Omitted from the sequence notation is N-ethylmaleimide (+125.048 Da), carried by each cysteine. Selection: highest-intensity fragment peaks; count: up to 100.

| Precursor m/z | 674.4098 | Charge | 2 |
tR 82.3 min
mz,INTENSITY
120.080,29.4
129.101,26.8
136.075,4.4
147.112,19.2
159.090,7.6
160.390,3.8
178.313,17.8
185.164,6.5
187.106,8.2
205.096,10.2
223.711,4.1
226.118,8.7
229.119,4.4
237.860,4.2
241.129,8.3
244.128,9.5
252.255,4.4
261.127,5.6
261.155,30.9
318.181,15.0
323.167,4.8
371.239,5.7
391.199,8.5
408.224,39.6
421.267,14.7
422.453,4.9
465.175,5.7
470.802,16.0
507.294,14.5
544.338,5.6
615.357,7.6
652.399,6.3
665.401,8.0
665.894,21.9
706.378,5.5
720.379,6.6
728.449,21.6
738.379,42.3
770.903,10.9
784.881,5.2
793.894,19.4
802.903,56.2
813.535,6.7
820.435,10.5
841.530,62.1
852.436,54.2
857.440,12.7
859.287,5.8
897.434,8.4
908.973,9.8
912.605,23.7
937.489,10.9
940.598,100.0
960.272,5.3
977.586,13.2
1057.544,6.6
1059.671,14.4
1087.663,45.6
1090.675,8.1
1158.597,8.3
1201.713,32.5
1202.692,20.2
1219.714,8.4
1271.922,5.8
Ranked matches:
#1 TRLPFLLVFNK	99%
Mods: none; Precursor error: -1.8 ppm; Explained intensity: 57%; Measured neutral mass: 1346.805 Da; Stretches of unproven order: T1-R2, P4-F5
Labelled peaks:
| m/z | ion |
|---|---|
| 120.080 | imm. F |
| 129.101 | y1-H2O |
| 147.112 | y1 |
| 241.129 | b2-NH3 |
| 244.128 | y2-NH3 |
| 261.155 | y2 |
| 371.239 | b3 |
| 391.199 | y3-NH3 |
| 408.224 | y3 |
| 421.267 | b7(2+) |
| 470.802 | b8(2+) |
| 507.294 | y4 |
| 544.338 | b9(2+) |
| 615.357 | b5 |
| 665.401 | precursor-H2O(2+) |
| 665.894 | precursor-NH3(2+) |
| 728.449 | b6 |
| 813.535 | a7 |
| 841.530 | b7 |
| 912.605 | a8 |
| 940.598 | b8 |
| 977.586 | y8 |
| 1059.671 | a9 |
| 1087.663 | b9 |
| 1090.675 | y9 |
| 1201.713 | b10 |

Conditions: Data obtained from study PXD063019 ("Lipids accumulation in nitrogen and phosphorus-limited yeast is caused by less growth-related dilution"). The study covers Yarrowia lipolytica and Rhodotorula toruloides. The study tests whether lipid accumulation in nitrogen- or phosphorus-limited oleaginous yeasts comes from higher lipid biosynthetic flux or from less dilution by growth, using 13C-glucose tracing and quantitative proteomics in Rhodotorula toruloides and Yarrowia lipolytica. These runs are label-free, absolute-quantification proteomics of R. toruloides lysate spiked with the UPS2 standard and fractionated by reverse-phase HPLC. Recorded for this sample: strain: IFO0880; material: cells; method: label-free data-dependent acquisition, Orbitrap Fusion Lumos. The digestion used trypsin. These are HCD spectra.